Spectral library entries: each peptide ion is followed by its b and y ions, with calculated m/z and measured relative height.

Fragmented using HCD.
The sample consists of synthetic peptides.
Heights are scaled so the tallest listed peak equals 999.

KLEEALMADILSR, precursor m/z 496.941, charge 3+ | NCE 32
    684.393/999 [b6]
    674.383/959 [y6]
    603.346/929 [y5]
    375.235/879 [y3]
    488.319/669 [y4]
    571.309/400 [b5]
    262.151/300 [y2]
    805.424/300 [y7]
    815.433/300 [b7]
    1001.497/220 [b9]
    175.119/200 [y1]
    500.271/90 [b4]
    371.229/50 [b3]
    886.470/50 [b8]
    244.663/40 [y4^2]
    242.186/30 [b2]
    403.215/20 [y7^2]
    342.700/10 [b6^2]
    1114.581/10 [b10]

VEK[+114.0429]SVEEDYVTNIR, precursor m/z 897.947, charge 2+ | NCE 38
    1324.638/999 [y11]
    765.425/839 [y6]
    1138.537/779 [y9]
    1237.606/490 [y10]
    880.452/440 [y7]
    1009.495/410 [y8]
    175.119/390 [y1]
    503.294/310 [y4]
    471.256/300 [b3]
    602.362/170 [y5]
    402.246/130 [y3]
    229.118/120 [b2]
    558.288/90 [b4]
    288.203/80 [y2]

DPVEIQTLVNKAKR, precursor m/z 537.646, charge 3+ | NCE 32
    650.391/999 [y11^2]
    699.925/589 [y12^2]
    585.870/549 [y10^2]
    529.327/340 [y9^2]
    213.087/280 [b2]
    616.389/220 [y5]
    715.457/200 [y6]
    312.155/180 [b3]
    929.589/170 [y8]
    441.198/160 [b4]
    465.298/140 [y8^2]
    175.119/110 [y1]
    828.541/100 [y7]
    374.251/80 [y3]
    502.346/60 [y4]
    1057.648/60 [y9]
    308.698/40 [y5^2]
    358.232/40 [y6^2]
    554.282/40 [b5]
    303.214/30 [y2]
    414.774/30 [y7^2]
    783.388/30 [b7]
    748.451/20 [y13^2]

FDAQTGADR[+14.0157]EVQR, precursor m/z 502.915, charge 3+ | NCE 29
    622.821/999 [y11^2]
    680.334/709 [y12^2]
    523.273/490 [y9^2]
    263.103/290 [b2]
    587.302/250 [y10^2]
    472.749/200 [y8^2]
    351.206/80 [y5^2]
    175.119/40 [y1]
    334.140/40 [b3]
    402.246/20 [y3]
    408.720/10 [y6^2]
    444.238/10 [y7^2]
    462.198/10 [b4]
    531.289/10 [y4]

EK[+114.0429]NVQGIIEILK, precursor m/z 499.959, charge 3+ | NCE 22
    785.513/999 [y7]
    615.408/709 [y5]
    502.324/190 [y4]
    770.379/190 [b6]
    585.299/140 [b4]
    357.182/130 [b5^2]
    728.492/110 [y6]
    308.207/100 [y5^2]
    364.749/70 [y6^2]
    457.289/70 [y8^2]
    293.153/60 [b4^2]
    385.693/60 [b6^2]
    913.572/60 [y8]
    486.231/50 [b3]
    713.358/50 [b5]
    883.463/50 [b7]
    147.113/40 [y1]
    373.281/40 [y3]
    393.260/40 [y7^2]
    442.235/40 [b7^2]
    260.197/30 [y2]
    372.188/20 [b2]
    506.824/20 [y9^2]
    563.299/20 [b9^2]
    619.841/10 [b10^2]

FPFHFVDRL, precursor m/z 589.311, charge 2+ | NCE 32
    649.367/999 [y5]
    393.716/809 [y6^2]
    786.426/739 [y6]
    933.494/729 [y7]
    515.777/659 [y8^2]
    245.128/350 [b2]
    288.203/230 [y2]
    467.251/230 [y7^2]
    502.298/200 [y4]
    1030.547/160 [y8]
    392.197/100 [b3]
    132.102/80 [y1]

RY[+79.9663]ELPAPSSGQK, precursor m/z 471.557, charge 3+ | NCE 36
    642.265/999 [b4]
    603.310/609 [y6]
    529.181/599 [b3]
    506.257/220 [y5]
    419.225/160 [y4]
    147.113/130 [y1]
    302.158/130 [y6^2]
    810.355/120 [b6]
    674.347/90 [y7]
    332.193/70 [y3]
    400.138/40 [b2]
    771.400/40 [y8]
    275.171/30 [y2]
    739.317/30 [b5]
    386.203/10 [y8^2]
    507.267/10 [y10^2]

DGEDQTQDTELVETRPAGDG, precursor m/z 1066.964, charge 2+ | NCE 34
    802.369/999 [y8]
    1359.639/579 [y13]
    673.326/559 [y7]
    901.437/470 [y9]
    1014.521/440 [y10]
    1244.612/440 [y12]
    302.098/330 [b3]
    1143.564/300 [y11]
    1588.745/270 [y15]
    1487.697/260 [y14]
    416.178/240 [y5]
    417.125/200 [b4]
    572.279/180 [y6]
    646.231/120 [b6]
    173.056/100 [b2]
    545.184/70 [b5]
    774.290/50 [b7]

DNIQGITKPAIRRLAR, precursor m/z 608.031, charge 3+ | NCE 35
    230.077/999 [b2]
    676.436/769 [y12^2]
    740.465/529 [y13^2]
    591.383/230 [y10^2]
    175.119/140 [y1]
    343.161/140 [b3]
    647.925/100 [y11^2]
    476.812/90 [y8^2]
    797.007/80 [y14^2]
    540.859/50 [y9^2]
    359.240/20 [y3]
    528.241/20 [b5]
    246.156/10 [y2]
    515.341/10 [y4]
    952.616/10 [y8]

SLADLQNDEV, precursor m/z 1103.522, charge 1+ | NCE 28
    387.187/999 [b4]
    500.271/719 [b5]
    628.330/589 [b6]
    604.257/579 [y5]
    857.400/519 [b8]
    201.123/410 [b2]
    986.443/400 [b9]

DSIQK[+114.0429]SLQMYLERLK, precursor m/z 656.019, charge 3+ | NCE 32
    821.488/999 [y6]
    952.528/999 [y7]
    761.924/929 [y11^2]
    825.953/899 [y12^2]
    658.425/799 [y5]
    640.855/539 [y10^2]
    882.495/430 [y13^2]
    1080.587/320 [y8]
    203.066/310 [b2]
    545.341/310 [y4]
    147.113/260 [y1]
    416.298/240 [y3]
    1280.703/240 [y10]
    1014.521/230 [b8]
    476.768/220 [y7^2]
    411.248/170 [y6^2]
    686.347/150 [b5]
    540.797/140 [y8^2]
    1193.671/140 [y9]
    444.209/130 [b4]
    260.197/110 [y2]